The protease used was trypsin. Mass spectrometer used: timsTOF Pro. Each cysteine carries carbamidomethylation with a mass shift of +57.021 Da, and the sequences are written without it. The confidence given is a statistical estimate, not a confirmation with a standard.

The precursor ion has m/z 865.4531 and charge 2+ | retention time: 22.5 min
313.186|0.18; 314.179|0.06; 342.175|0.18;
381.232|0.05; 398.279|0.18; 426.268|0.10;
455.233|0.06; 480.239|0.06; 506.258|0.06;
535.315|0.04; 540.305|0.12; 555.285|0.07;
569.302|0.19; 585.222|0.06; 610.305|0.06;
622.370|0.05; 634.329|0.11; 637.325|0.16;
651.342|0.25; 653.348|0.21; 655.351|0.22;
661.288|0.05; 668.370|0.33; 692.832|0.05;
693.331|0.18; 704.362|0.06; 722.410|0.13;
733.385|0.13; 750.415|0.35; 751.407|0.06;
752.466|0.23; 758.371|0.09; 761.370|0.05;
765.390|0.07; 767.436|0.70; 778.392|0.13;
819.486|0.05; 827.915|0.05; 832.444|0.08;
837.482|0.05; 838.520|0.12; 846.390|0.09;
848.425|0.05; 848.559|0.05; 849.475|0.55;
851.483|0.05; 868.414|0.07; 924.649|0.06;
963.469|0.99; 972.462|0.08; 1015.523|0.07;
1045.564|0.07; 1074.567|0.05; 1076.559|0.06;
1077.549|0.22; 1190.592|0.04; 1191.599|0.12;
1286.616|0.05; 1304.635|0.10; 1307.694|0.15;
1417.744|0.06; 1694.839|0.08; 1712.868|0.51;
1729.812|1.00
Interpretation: VVNLNNLVPGTEFEGK
Assignment confidence: strong, 90%
Modified residues: none | Explained intensity: 38% | Bonds covered: 6 of 15 | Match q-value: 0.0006 | Observed mass: 1728.892 Da | Termini: one end was not made by the enzyme | Order not fixed by the main ion series: V1-N3, V8-E12, F13-K16
Ion assignments: 963.469 is y9, 767.436 is b7, 849.475 is b8-17, 750.415 is b7-17, 342.175 is int NLN, 313.186 is b3, 637.325 is b6-17, 540.305 is b5, 1304.635 is y12, 426.268 is b4, 846.390 is y8-18, 1076.559 is y10, 480.239 is y4, 1417.744 is y13, 1286.616 is y12-18, 1190.592 is y11